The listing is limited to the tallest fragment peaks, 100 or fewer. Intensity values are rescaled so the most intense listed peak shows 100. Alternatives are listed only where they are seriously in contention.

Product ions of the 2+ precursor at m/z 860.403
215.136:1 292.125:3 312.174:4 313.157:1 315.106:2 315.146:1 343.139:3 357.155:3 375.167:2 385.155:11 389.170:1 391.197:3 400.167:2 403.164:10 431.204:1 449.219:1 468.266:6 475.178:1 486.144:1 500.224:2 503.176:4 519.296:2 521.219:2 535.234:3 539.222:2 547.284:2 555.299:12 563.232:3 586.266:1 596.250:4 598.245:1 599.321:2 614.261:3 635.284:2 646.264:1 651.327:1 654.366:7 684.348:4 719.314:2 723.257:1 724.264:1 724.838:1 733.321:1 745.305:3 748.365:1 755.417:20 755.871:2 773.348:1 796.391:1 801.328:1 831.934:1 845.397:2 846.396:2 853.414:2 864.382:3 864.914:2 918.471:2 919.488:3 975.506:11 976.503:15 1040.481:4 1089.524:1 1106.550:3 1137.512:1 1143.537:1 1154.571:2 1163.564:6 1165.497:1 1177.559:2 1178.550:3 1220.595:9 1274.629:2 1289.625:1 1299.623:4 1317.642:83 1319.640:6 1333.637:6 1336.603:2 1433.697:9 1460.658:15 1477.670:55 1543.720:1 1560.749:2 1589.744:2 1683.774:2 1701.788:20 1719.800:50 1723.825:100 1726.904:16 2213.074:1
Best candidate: EIC[+57.0215]PGGMGYTVSGVHR
Confidence in the match: high
Mods: carbamidomethylation on C3 | Share of listed intensity explained: 55% | Bonds covered: 13 of 15 | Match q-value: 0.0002 | Protein's organism: Homo sapiens | Neutral mass: 1718.791 Da
Matched peaks:
m/z 215.136: a2
m/z 312.174: y2
m/z 375.167: a3
m/z 385.155: b3-H2O
m/z 400.167: int(PGGMG)
m/z 403.164: b3
m/z 468.266: y4
m/z 500.224: b4
m/z 539.222: b5-H2O
m/z 555.299: y5
m/z 563.232: int(PGGMGY)
m/z 586.266: a6
m/z 596.250: b6-H2O
m/z 614.261: b6
m/z 654.366: y6
m/z 745.305: b7
m/z 755.417: y7
m/z 773.348: b15(2+)
m/z 918.471: y8
m/z 975.506: y9
m/z 1089.524: y10-NH3
m/z 1106.550: y10
m/z 1137.512: a11
m/z 1163.564: y11
m/z 1165.497: b11
m/z 1220.595: y12
m/z 1299.623: y13-H2O
m/z 1317.642: y13
m/z 1460.658: y14-NH3
m/z 1477.670: y14
m/z 1719.800: precursor

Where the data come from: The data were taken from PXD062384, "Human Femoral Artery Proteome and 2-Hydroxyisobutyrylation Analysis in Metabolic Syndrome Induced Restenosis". Sample species: Homo sapiens. Protein digestion was performed with trypsin. The peptides were measured on timsTOF Pro. The software merged each recognised isotope cluster into one peak at charge 1.